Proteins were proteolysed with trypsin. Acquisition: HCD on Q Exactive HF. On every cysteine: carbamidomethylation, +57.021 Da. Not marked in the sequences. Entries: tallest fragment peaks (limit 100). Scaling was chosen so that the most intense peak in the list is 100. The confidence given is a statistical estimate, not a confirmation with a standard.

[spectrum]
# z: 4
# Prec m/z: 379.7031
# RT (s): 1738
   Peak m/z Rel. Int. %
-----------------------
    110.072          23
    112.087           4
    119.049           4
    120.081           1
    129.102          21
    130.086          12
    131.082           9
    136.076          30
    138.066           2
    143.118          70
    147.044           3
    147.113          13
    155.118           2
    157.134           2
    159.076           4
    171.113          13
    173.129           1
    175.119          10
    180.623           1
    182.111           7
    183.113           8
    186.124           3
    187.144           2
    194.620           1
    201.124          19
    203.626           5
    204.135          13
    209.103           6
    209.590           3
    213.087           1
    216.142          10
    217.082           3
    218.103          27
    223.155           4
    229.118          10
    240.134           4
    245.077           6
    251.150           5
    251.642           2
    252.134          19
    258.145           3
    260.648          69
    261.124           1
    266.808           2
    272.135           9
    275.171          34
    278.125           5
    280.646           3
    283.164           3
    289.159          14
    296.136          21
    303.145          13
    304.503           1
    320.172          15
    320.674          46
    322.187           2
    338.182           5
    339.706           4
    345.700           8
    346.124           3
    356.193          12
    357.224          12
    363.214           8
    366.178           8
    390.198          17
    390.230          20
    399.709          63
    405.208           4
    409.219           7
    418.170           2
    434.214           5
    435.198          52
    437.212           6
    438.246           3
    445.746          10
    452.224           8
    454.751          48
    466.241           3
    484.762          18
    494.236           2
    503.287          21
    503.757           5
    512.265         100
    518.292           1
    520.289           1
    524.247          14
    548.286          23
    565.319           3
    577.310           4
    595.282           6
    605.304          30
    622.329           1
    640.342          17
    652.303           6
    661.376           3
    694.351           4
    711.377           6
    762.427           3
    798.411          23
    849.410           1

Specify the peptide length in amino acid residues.
Its length is 14 residues.

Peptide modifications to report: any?
Yes, record deamidation on N3.

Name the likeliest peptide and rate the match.
YRN[Deamidated]IGISAHIDAGK (confident)

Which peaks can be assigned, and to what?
{"immonium H": 110.072, "immonium R-NH3": 112.087, "y1-H2O": 129.102, "y1-NH3": 130.086, "internal-SA-CO": 131.082, "immonium Y": 136.076, "internal-IG-CO": 143.118, "y1": 147.113, "internal-SA": 159.076, "internal-IG": 171.113, "internal-IS-CO": 173.129, "internal-IS-H2O": 183.113, "y2-H2O": 186.124, "internal-IS": 201.124, "y2": 204.135, "internal-AH": 209.103, "b3-NH3²⁺": 209.590, "b3²⁺": 218.103, "internal-HI-CO": 223.155, "internal-N[Deamidated]I": 229.118, "internal-HI": 251.150, "y3-NH3": 258.145, "y8³⁺": 266.808, "internal-RN[Deamidated]": 272.135, "y3": 275.171, "internal-SAH-H2O": 278.125, "internal-SAH": 296.136, "b2-NH3": 303.145, "y9³⁺": 304.503, "b2": 320.172, "y6²⁺": 320.674, "internal-AHI": 322.187, "y7²⁺": 356.193, "internal-HID": 366.178, "y4": 390.198, "y8²⁺": 399.709, "internal-ISAH": 409.219, "b3-NH3": 418.170, "b3": 435.198, "internal-AHID": 437.212, "y10²⁺": 484.762, "y5": 503.287, "a4": 520.289, "b4": 548.286, "a5": 577.310, "b5": 605.304, "y6-H2O": 622.329, "y6": 640.342, "y7-NH3": 694.351, "y7": 711.377, "y8": 798.411}

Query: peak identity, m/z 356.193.
m/z 356.193 represents y7²⁺, namely the last 7 residues (AHIDAGK), charge 2+.

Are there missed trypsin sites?
1, located after R2.